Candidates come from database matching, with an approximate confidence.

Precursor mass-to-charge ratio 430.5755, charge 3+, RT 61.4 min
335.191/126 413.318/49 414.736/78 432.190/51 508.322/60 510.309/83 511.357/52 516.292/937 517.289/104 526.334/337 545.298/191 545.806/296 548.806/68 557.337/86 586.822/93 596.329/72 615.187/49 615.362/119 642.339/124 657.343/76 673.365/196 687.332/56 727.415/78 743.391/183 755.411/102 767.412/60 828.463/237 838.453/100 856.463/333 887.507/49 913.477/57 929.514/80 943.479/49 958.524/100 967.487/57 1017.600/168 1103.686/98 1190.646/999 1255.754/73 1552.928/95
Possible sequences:
1. VTALRDWITSK (highly likely)
Molecular formula: C58H96N16O17; Explained intensity: 23%; Bonds covered: 3 of 10; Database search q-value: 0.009; Protein: Transmembrane protease serine 11E (TMPRSS11E, Q9UL52); Protein positions: 410-420; Species: Homo sapiens
Peak annotations: 335.191: y3; 545.298: y9++; 1190.646: y10; 586.822: y10-H2O++

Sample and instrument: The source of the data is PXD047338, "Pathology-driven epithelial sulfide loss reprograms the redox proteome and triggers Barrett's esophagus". The biological material was derived from Homo sapiens. Sample conditions: material: esophageal biopsy. The sample was digested using trypsin. Instrument | timsTOF Pro 2.